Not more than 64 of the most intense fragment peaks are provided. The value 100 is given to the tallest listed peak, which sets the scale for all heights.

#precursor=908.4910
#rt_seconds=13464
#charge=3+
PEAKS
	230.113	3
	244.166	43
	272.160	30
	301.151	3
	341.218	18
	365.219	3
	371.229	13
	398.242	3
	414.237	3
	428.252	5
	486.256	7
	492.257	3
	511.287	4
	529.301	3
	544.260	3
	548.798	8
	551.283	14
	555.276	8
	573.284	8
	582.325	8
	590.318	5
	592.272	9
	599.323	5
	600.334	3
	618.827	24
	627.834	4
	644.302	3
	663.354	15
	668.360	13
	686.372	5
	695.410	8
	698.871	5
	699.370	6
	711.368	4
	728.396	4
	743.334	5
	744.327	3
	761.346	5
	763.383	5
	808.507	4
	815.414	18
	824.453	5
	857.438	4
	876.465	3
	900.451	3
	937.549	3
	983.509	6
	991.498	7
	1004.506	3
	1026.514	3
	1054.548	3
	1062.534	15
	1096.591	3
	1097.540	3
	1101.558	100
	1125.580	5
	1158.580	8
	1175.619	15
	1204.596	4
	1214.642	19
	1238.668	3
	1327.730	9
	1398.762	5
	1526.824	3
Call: (cam)-TIVDSIEPALTGAALIPFEQATSPPK
Estimated probability: 0.70
Fragment matches: 230.113 (internal-TGA), 244.166 (y2), 272.160 (b2), 301.151 (internal-QAT), 341.218 (y3), 371.229 (b3), 428.252 (y4), 486.256 (b4), 511.287 (y5-H2O), 529.301 (y5), 551.283 (y10++), 555.276 (b5-H2O), 573.284 (b5), 582.325 (y6-H2O), 600.334 (y6), 668.360 (b6-H2O), 686.372 (b6), 711.368 (y7-NH3), 728.396 (y7), 815.414 (b7), 857.438 (y8), 983.509 (b9), 1004.506 (y9), 1096.591 (b10), 1101.558 (y10), 1214.642 (y11), 1327.730 (y12), 1398.762 (y13), 1526.824 (y15)

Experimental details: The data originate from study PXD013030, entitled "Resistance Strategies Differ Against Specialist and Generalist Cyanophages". Conditions of this sample: organism: Synechococcus; treatment: cyanophage infection. Protease for the digest: trypsin. Acquired on Q Exactive with HCD.